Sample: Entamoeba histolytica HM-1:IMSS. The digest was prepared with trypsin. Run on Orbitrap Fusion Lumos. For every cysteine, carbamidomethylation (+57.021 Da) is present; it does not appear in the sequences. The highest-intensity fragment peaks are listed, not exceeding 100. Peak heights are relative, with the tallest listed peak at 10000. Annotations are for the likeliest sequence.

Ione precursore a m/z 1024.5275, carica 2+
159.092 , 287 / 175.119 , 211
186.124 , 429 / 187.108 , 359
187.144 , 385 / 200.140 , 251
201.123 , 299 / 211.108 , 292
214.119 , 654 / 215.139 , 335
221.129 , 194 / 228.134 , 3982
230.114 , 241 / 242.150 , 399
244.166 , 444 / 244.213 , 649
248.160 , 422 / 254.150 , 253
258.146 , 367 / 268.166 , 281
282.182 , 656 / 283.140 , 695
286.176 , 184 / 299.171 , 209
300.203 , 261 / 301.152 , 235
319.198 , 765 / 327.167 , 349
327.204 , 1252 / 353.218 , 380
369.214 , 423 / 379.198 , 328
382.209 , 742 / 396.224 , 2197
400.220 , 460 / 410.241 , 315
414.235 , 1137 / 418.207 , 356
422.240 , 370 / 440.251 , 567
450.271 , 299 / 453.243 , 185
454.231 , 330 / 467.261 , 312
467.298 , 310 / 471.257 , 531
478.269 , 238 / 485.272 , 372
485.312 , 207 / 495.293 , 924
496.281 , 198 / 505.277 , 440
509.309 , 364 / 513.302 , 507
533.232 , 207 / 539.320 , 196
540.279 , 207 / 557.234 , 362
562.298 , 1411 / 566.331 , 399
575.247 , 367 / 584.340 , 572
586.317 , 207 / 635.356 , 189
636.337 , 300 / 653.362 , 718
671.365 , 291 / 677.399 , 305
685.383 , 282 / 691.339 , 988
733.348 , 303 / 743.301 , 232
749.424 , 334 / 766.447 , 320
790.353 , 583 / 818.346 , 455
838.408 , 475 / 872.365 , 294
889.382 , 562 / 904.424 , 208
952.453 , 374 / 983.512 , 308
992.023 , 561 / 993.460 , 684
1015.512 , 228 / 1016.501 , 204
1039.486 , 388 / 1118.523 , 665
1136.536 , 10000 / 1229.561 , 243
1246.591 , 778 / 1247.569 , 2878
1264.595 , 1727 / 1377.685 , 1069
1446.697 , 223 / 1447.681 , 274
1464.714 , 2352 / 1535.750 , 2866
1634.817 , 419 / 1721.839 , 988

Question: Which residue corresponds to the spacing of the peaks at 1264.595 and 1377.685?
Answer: A residue mass of 113.084, that of leucine or isoleucine (L/I), matches the observed gap of 113.090.

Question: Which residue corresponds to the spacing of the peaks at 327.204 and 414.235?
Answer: The interval measures 87.031 and matches serine (S), residue mass 87.032.

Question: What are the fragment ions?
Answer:
| m/z | ion |
|---|---|
| 248.160 | y2 |
| 319.198 | y3 |
| 505.277 | y4 |
| 562.298 | y5 |
| 691.339 | y6 |
| 838.408 | y7 |
| 952.453 | y8 |
| 1039.486 | y9 |
| 1136.536 | y10 |
| 1264.595 | y11 |
| 1377.685 | y12 |
| 1464.714 | y13 |
| 1535.750 | y14 |
| 1634.817 | y15 |
| 1721.839 | y16 |
| 228.134 | b2 |
| 327.204 | b3 |
| 414.235 | b4 |
| 513.302 | b5 |
| 584.340 | b6 |
| 1118.523 | y10-H2O |
| 1246.591 | y11-H2O |
| 1247.569 | y11-NH3 |
| 1446.697 | y13-H2O |
| 1447.681 | y13-NH3 |
| 211.108 | b2-NH3 |
| 396.224 | b4-H2O |
| 495.293 | b5-H2O |
| 496.281 | b5-NH3 |
| 566.331 | b6-H2O |
| 653.362 | b7-H2O |
| 766.447 | b8-H2O |
| 200.140 | a2 |
| 1015.512 | parent-H2O(2+) |
| 186.124 | int NV-CO |
| 187.108 | int VS |
| 201.123 | int SL |
| 214.119 | int NV |
| 242.150 | int LQ |
| 258.146 | int SVA |
| 268.166 | int VSV-H2O |
| 283.140 | int NVS-H2O |
| 286.176 | int VSV |
| 301.152 | int NVS |
| 400.220 | int NVSV |
| 575.247 | int PSNFE |
| 159.092 | W immonium |

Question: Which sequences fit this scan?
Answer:
1. INVSVASLQPSNFEGWATK - 0.99

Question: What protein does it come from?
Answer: PH domain-containing protein (EHI_040420, C4M2H1), residues 5 to 23.

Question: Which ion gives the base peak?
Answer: m/z: 1136.536 | Ion: y10 | Description: the last 10 residues (PSNFEGWATK), charge 1+